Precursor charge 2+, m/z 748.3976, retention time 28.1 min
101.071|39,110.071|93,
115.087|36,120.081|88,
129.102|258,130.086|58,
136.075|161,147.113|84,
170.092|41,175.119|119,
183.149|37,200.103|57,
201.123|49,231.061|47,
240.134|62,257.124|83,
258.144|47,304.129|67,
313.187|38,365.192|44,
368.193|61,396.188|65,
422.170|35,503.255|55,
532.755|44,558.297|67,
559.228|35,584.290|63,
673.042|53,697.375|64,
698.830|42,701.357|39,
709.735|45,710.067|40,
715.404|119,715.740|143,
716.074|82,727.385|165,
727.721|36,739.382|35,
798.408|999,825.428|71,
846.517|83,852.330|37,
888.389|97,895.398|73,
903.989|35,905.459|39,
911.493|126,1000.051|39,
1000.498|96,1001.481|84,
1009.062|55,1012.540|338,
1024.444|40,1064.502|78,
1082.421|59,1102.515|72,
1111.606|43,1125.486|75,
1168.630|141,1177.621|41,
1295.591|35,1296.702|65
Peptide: AQGAGVTLPPTPSGSR - firm
PTMs: none
Elemental formula: C63H106N20O22
Calculated mass: 1494.7791 Da
Mass error: +1.1 ppm
Protein match: Pyridoxal-dependent decarboxylase domain-containing protein 1 (PDXDC1, Q6P996)
Location: 681-696
Taxon: Homo sapiens
Measured neutral mass: 1494.781 Da
Residues the ladder does not order: A1-Q2, P10-T11, P12-S13, G14-S15
Ions assigned:
175.119: y(1)
503.255: y(5)
701.357: y(7)
798.408: y(8)
911.493: y(9)
1012.540: y(10)
1111.606: y(11)
1168.630: y(12)
200.103: b(2)
257.124: b(3)
1177.621: b(13)
240.134: internal-GVT-H2O
258.144: internal-GVT
101.071: immonium Q

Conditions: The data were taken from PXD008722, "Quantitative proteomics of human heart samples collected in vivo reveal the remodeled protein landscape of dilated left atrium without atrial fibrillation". This sample is of Homo sapiens origin. Conditions of this sample: material: right atrium biopsy; clinical group: mitral valve regurgitation; fraction: 10. Protease used: trypsin. How were the spectra acquired? On Q Exactive, using HCD.